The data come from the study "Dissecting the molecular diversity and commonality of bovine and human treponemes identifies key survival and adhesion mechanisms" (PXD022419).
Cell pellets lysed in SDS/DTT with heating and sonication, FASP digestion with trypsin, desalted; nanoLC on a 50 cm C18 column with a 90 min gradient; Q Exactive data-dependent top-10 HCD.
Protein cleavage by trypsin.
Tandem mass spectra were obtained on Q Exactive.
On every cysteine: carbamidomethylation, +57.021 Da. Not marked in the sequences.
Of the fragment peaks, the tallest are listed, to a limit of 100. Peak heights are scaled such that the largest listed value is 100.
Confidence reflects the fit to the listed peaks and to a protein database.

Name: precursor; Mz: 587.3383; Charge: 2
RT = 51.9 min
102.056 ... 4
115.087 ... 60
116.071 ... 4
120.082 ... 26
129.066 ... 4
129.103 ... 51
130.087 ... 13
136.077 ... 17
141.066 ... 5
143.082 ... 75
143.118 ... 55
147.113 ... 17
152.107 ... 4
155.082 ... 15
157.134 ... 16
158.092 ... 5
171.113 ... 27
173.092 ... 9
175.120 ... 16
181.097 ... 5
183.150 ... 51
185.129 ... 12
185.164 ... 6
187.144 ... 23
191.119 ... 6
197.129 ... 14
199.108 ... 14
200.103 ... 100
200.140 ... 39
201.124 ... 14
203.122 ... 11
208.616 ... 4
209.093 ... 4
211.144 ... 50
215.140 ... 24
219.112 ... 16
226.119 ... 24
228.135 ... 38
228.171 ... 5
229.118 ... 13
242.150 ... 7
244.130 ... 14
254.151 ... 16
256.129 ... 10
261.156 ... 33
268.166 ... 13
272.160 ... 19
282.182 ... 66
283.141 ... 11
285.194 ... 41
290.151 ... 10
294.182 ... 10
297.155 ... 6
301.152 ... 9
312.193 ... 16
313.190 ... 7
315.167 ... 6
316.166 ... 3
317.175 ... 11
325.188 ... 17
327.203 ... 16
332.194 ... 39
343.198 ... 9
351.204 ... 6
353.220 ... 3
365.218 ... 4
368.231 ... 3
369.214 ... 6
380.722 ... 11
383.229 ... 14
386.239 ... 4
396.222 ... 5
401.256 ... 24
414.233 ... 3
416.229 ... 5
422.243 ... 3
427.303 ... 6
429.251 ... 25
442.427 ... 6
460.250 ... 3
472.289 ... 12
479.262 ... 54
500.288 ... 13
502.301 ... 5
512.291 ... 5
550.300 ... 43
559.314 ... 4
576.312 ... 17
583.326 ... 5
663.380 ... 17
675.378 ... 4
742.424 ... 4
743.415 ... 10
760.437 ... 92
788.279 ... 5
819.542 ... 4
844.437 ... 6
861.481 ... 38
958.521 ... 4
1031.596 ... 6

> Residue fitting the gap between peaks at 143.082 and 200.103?
Observed difference: 57.021. Matching residue: glycine (G). Residue mass: 57.021.

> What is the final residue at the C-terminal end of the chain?
Lysine (K)

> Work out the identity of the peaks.
115.087 → a2
120.082 → imm F
129.103 → y1-18
130.087 → y1-17
143.082 → b2
147.113 → y1
200.103 → b3
242.150 → int AGL
244.130 → y2-17
254.151 → int GLT-18
261.156 → y2
272.160 → int GLT
282.182 → int PLA
285.194 → a4
290.151 → int AFA
294.182 → int LTP-18
312.193 → int LTP
313.190 → b4
315.167 → y3-17
332.194 → y3
343.198 → int AGLT
369.214 → int GLTP
380.722 → y7^2
383.229 → int TPLA
386.239 → a5
396.222 → b5-18
414.233 → b5
422.243 → y8-18^2
429.251 → int PLAF
479.262 → y4
500.288 → int PLAFA
550.300 → y5
663.380 → y6
743.415 → y7-17
760.437 → y7
861.481 → y8
1031.596 → y10

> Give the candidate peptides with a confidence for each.
1. AAGLTPLAFANK 99%